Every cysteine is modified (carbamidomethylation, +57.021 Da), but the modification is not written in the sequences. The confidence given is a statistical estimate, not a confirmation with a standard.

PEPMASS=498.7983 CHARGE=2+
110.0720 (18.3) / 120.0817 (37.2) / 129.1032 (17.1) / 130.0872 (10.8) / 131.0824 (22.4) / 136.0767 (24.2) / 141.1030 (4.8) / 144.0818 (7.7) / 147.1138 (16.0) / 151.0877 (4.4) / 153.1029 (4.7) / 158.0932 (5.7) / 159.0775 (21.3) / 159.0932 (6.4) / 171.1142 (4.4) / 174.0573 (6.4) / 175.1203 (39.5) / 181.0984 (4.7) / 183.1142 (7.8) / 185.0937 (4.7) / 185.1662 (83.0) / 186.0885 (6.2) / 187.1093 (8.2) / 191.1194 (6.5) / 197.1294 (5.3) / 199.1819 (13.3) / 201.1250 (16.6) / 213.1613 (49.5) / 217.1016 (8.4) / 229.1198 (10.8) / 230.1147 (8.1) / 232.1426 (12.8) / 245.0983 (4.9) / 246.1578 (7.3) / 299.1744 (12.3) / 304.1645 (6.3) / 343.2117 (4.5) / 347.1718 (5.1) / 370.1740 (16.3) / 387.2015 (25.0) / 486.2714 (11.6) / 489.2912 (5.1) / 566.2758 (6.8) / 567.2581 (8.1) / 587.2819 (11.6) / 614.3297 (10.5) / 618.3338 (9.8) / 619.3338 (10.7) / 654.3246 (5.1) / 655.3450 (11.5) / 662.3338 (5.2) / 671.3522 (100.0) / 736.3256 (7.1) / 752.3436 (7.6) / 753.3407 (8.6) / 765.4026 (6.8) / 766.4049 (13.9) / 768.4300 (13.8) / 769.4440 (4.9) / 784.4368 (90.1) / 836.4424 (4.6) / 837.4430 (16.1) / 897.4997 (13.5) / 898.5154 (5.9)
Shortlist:
- VLIGQVPDR | 99%
Modified residues: none
Chemical formula: C44H77N13O13
Monoisotopic mass: 995.5764 Da
Cleavages seen: 6 of 8
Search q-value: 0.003
Protein: Protein FAM98A (A0A8R2R9G0)
Location: 296-304
Measured neutral mass: 995.582 Da
Assigned peaks:
110.0720 (18.3) <unassigned> / 120.0817 (37.2) <unassigned> / 129.1032 (17.1) <unassigned> / 130.0872 (10.8) <unassigned> / 131.0824 (22.4) <unassigned> / 136.0767 (24.2) <unassigned> / 141.1030 (4.8) <unassigned> / 144.0818 (7.7) <unassigned> / 147.1138 (16.0) <unassigned> / 151.0877 (4.4) <unassigned> / 153.1029 (4.7) <unassigned> / 158.0932 (5.7) <y1-NH3+> / 159.0775 (21.3) <unassigned> / 159.0932 (6.4) <unassigned> / 171.1142 (4.4) <int(IG)> / 174.0573 (6.4) <unassigned> / 175.1203 (39.5) <y1+> / 181.0984 (4.7) <unassigned> / 183.1142 (7.8) <unassigned> / 185.0937 (4.7) <unassigned> / 185.1662 (83.0) <a2+> / 186.0885 (6.2) <int(GQ)> / 187.1093 (8.2) <unassigned> / 191.1194 (6.5) <unassigned> / 197.1294 (5.3) <int(VP)> / 199.1819 (13.3) <unassigned> / 201.1250 (16.6) <unassigned> / 213.1613 (49.5) <b2+> / 217.1016 (8.4) <unassigned> / 229.1198 (10.8) <unassigned> / 230.1147 (8.1) <unassigned> / 232.1426 (12.8) <unassigned> / 245.0983 (4.9) <unassigned> / 246.1578 (7.3) <unassigned> / 299.1744 (12.3) <int(IGQ)> / 304.1645 (6.3) <unassigned> / 343.2117 (4.5) <unassigned> / 347.1718 (5.1) <unassigned> / 370.1740 (16.3) <y3-NH3+> / 387.2015 (25.0) <y3+> / 486.2714 (11.6) <y4+> / 489.2912 (5.1) <unassigned> / 566.2758 (6.8) <unassigned> / 567.2581 (8.1) <unassigned> / 587.2819 (11.6) <unassigned> / 614.3297 (10.5) <y5+> / 618.3338 (9.8) <unassigned> / 619.3338 (10.7) <unassigned> / 654.3246 (5.1) <y6-NH3+> / 655.3450 (11.5) <unassigned> / 662.3338 (5.2) <unassigned> / 671.3522 (100.0) <y6+> / 736.3256 (7.1) <unassigned> / 752.3436 (7.6) <unassigned> / 753.3407 (8.6) <unassigned> / 765.4026 (6.8) <unassigned> / 766.4049 (13.9) <unassigned> / 768.4300 (13.8) <unassigned> / 769.4440 (4.9) <unassigned> / 784.4368 (90.1) <y7+> / 836.4424 (4.6) <unassigned> / 837.4430 (16.1) <unassigned> / 897.4997 (13.5) <unassigned> / 898.5154 (5.9) <unassigned>

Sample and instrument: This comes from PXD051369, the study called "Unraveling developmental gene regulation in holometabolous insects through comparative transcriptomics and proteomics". Sample source (organism): Bombyx mori. Sample details: material: whole animal; time: egg, freshly laid (white); stage: egg. Digestion: trypsin. MS instrument: Orbitrap Exploris 480 | fragmentation: HCD.